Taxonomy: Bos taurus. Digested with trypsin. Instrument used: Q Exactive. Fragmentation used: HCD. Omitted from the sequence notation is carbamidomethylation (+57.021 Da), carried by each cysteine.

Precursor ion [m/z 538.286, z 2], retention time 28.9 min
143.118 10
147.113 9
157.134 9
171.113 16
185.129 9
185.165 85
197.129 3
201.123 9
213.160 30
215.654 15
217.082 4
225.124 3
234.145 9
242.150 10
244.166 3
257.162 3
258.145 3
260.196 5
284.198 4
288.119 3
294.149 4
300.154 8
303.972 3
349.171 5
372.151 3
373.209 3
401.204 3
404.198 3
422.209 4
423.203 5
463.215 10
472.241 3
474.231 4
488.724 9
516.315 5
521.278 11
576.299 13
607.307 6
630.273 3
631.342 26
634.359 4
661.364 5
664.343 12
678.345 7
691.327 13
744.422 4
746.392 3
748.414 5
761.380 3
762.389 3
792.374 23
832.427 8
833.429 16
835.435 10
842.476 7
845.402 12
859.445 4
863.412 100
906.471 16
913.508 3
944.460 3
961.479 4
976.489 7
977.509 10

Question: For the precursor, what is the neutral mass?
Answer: That works out to 1074.557 Da: (m/z − 1.00728) × 2.

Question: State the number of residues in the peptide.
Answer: It has 10 residues.

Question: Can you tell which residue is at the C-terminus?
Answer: It is lysine (K).

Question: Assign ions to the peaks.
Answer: 147.113 y1; 234.145 y2; 349.171 y3; 463.215 y4; 576.299 y5; 691.327 y6; 792.374 y7; 863.412 y8; 976.489 y9; 213.160 b2; 284.198 b3; 845.402 y8-H2O; 423.203 y8-H2O 2+; 185.165 a2; 157.134 IA-CO internal; 185.129 IA internal; 217.082 TD internal; 288.119 ATD internal; 401.204 IATD internal

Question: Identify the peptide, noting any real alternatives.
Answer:
1) VIATDINDSK (confidence 99%)
Likely co-fragmented peptide: VAASNIVQM(+15.99)K, charge 2, m/z 538.80; its peaks: 171.113 b2; 242.150 b3; 294.149 y2; 422.209 y3; 521.278 y4; 634.359 y5; 835.435 y7; 906.471 y8; 977.509 y9